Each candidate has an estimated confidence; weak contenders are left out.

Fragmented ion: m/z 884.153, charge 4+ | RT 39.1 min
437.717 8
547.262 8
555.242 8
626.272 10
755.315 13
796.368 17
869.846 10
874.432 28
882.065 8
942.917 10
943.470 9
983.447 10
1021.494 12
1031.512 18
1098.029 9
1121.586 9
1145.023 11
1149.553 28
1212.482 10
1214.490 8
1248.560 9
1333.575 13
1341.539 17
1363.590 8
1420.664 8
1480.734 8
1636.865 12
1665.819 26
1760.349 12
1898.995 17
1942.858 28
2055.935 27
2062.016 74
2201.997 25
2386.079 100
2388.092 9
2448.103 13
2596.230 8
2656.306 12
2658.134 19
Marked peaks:
1665.819	y15
2062.016	y19
1031.512	y19++
626.272	b5
755.315	b6
1341.539	b11
869.846	b15-NH3++
ID: SH[Carbamidomethyl]C[Carbamidomethyl]IAEVENDEMPADLPSLAADFVESKDVC[Carbamidomethyl]K (0.25) / [Carbamidomethyl]-SHC[Carbamidomethyl]IAEVENDEMPADLPSLAADFVESKDVC[Carbamidomethyl]K (0.10)
Localization is not certain.
Observed mass: 3532.583 Da

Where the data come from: Sample origin: Homo sapiens. The proteins had been digested by trypsin. These spectra were measured on maXis.